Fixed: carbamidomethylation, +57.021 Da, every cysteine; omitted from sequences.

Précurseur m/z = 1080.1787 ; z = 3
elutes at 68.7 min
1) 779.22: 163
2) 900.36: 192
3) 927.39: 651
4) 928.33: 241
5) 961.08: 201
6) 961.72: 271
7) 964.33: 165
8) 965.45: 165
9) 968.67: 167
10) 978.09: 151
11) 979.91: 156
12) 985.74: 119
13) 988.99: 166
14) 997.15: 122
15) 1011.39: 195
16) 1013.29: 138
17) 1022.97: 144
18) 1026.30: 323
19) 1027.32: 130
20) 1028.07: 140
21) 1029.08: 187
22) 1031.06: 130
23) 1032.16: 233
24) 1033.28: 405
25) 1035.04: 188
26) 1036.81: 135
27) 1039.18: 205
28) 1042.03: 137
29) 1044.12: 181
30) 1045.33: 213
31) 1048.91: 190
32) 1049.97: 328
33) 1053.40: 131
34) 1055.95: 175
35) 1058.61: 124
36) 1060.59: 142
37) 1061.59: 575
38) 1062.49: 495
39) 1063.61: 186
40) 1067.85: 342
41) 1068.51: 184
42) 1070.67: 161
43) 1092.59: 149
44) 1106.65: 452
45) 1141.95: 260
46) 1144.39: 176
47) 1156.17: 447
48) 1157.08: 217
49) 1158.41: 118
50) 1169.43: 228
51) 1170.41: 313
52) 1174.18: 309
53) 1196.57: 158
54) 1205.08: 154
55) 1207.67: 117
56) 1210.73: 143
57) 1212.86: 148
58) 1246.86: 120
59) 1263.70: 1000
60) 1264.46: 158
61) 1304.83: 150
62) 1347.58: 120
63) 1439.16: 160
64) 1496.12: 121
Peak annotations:
y(9) 927.39
b(19)++ 1106.65
b(20)++ 1156.17
y(10) 1026.30
y(9) 13C 928.33
b(11) or y(21)++ 1169.43
b(8) 900.36
y(18)++ 1035.04
b(9) or y(27)+++ 1013.29
b(10)-NH3 1053.40
y(10) 13C 1027.32
Match: ISRVEAEDLGVYYCFQGSHVPYTFGGGTK as its M+1 isotope [35%] / ISRVEAEDLGVYYCFQ[Deamidated]GSHVPYTFGGGTK [15%]
Deamidation and a 13C precursor both add about 1 Da.
Observed mass: 3237.514 Da (M+1 peak)

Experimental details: The digest was prepared with trypsin. The peptide ions were fragmented by CID; the mass spectrometer was Orbitrap Fusion. Fragment masses are of low resolution, good to about 0.5 m/z.